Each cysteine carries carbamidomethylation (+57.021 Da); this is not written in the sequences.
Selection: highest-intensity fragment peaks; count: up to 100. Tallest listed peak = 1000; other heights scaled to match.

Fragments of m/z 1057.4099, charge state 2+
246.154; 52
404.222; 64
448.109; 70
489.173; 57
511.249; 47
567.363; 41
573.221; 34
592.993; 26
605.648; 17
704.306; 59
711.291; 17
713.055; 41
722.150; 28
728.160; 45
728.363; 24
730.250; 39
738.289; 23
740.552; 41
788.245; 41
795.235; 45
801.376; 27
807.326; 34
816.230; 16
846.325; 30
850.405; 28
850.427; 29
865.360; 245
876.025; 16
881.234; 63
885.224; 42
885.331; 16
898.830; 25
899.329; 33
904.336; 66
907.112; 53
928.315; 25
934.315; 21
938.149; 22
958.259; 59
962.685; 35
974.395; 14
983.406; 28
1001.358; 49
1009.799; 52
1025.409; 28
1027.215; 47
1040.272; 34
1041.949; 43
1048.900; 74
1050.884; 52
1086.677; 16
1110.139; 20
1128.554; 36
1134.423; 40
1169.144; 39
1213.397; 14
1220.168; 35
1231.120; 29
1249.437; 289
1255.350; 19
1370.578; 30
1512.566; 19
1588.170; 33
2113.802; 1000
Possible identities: {"LCNDVDECQDPGM[+15.9949]CGTAR": "90%"}
PTMs: oxidation on M13; Molecular formula: C79H128N26O34S4; Theoretical neutral mass: 2112.7969 Da; Error: +3.9 ppm; Matched intensity: 49%; Backbone bonds with an ion: 5 of 17; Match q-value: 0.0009; Observed mass: 2112.805 Da; Residues the ladder does not order: L1-E7, C8-D10, P11-G12, M13-C14, G15-T16, A17-R18
Annotation:
- 246.154: y2
- 404.222: y4
- 489.173: internal CNDV
- 704.306: y7-CH4SO
- 711.291: y6
- 846.325: b7
- 865.360: y8
- 1249.437: b10
- 2113.802: prec

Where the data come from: The peptides come from proteins digested with trypsin. Run on timsTOF Pro.